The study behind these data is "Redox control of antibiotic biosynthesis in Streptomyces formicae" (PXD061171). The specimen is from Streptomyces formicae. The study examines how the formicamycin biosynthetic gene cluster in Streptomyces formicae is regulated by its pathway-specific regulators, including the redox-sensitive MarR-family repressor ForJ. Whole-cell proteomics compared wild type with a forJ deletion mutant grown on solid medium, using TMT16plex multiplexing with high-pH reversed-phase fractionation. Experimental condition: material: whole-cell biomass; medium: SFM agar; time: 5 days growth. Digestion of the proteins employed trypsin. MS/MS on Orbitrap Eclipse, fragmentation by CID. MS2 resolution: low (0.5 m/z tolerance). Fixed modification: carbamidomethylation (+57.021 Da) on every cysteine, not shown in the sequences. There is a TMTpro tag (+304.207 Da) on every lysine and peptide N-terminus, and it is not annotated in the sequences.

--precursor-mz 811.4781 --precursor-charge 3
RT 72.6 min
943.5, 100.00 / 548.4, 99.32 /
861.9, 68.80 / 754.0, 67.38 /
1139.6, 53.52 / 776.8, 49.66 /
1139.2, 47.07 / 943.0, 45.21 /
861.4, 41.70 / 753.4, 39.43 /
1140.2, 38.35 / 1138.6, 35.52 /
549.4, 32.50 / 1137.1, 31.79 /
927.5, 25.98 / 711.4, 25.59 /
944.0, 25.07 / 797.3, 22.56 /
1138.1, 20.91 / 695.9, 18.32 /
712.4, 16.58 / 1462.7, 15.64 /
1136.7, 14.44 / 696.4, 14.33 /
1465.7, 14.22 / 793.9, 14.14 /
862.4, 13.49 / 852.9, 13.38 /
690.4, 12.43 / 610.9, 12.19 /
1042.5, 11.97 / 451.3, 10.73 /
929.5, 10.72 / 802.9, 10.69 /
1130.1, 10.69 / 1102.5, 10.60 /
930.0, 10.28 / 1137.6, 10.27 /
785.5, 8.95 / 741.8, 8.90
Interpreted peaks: y1 451.3; y2 548.4; y3 711.4; y5 927.5; y6 1042.5; b5++ 610.9; b7++ 695.9; b8++ 753.4; b9++ 797.3; b10++ 861.9; b11++ 943.5; b10-H2O++ or b10-NH3++ 852.9; y2 13C 549.4
Peptide candidates: {"KLLEQGLDSEYPK": "confident, 99%"}
Modifications: only the fixed ones
Chemical formula: C92[13C]21H185N19[15N]6O32
Theoretical neutral mass: 2431.4144 Da
Matched intensity: 42%
Cleavages seen: 7 of 12
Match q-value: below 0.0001
Source protein: Sugar ABC transporter sugar-binding protein (KY5_6173, A0A291QHK6)
Species: Streptomyces formicae